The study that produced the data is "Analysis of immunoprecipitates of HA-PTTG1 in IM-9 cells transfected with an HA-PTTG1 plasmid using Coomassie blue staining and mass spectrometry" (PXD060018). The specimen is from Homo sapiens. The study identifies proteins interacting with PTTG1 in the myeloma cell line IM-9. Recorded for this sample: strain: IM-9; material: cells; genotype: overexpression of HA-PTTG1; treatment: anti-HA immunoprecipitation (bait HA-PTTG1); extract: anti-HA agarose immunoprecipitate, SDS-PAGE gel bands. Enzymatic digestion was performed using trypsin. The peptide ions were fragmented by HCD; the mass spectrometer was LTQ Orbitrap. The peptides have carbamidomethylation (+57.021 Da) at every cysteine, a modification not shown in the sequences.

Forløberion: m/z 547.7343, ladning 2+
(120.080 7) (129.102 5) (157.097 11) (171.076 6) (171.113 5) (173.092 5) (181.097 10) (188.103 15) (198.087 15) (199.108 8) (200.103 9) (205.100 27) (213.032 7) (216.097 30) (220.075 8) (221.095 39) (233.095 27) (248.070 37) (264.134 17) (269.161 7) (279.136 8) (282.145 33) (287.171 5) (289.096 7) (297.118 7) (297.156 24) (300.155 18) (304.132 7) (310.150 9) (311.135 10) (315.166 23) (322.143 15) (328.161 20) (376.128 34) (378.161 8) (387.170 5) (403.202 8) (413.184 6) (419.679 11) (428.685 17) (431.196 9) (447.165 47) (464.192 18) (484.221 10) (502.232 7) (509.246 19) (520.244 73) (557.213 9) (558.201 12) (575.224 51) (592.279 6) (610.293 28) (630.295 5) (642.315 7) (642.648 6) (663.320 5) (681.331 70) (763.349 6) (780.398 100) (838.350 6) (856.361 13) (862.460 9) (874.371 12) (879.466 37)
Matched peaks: 220.075 a2, 221.095 y2, 248.070 b2, 282.145 PTT-H2O internal, 297.156 AQP internal, 300.155 PTT internal, 304.132 y3-H2O, 322.143 y3, 328.161 QAQ internal, 376.128 b3, 431.196 PTTM internal, 447.165 b4, 502.232 y5-H2O, 520.244 y5, 557.213 b5-H2O, 558.201 b5-NH3, 575.224 b5, 630.295 y6-H2O, 856.361 b8-H2O, 874.371 b8
Candidates:
  SCQAQPTTMA 99%
Modified residues: only the fixed ones
Theoretical neutral mass: 1093.4532 Da
Error: +0.7 ppm
Matched intensity: 42%
Bonds covered: 6 of 9
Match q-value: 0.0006
Protein: Kappa-casein (CSN3, P02668)
Residues: 108-117
Precursor neutral mass: 1093.454 Da
Peptide ends: one end was not made by the enzyme
Order taken from the database: S1-C2, P6-T7, M9-A10